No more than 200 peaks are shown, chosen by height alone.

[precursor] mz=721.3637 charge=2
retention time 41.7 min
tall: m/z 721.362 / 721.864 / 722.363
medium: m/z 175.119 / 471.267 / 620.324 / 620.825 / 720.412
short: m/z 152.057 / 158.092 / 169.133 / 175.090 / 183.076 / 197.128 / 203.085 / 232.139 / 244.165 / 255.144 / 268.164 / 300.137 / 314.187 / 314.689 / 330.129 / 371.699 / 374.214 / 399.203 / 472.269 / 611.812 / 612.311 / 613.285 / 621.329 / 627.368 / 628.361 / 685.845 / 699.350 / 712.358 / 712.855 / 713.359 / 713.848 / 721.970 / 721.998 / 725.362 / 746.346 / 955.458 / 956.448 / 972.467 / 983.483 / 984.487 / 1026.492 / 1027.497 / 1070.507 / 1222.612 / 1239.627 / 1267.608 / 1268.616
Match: AMPVATEDRPAQR
Probability: 0.99
Modifications: none
Precursor mass error: -1.0 ppm
Cleavages seen: 9 of 12
Protein match: Uncharacterized protein (SPO0300, Q5LX80)
Taxon: Ruegeria pomeroyi
Explained peaks:
  158.092 y1-NH3
  169.133 int(PV-CO)
  175.090 a2
  175.119 y1
  197.128 int(PV)
  203.085 b2
  268.164 int(PVA)
  300.137 b3
  371.699 y6++
  374.214 y3
  399.203 b4
  471.267 y4
  472.269 y4 13C
  611.812 y11-NH3++
  612.311 y11-NH3++ 13C
  613.285 int(PVATED)
  620.324 y11++
  620.825 y11++ 13C
  621.329 y11++ 13C2
  627.368 y5
  685.845 y12++
  712.358 parent-H2O++
  712.855 parent-NH3++
  721.362 parent++
  721.864 parent++ 13C
  722.363 parent++ 13C2
  725.362 y6-NH3
  955.458 y8-NH3
  1026.492 y9-NH3
  1027.497 y9-NH3 13C
  1222.612 y11-NH3
  1267.608 b12
  1268.616 b12 13C

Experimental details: The study covers Alteromonas macleodii and Ruegeria pomeroyi DSS-3. The digest was prepared with trypsin. Mass spectrometer used: Orbitrap Fusion.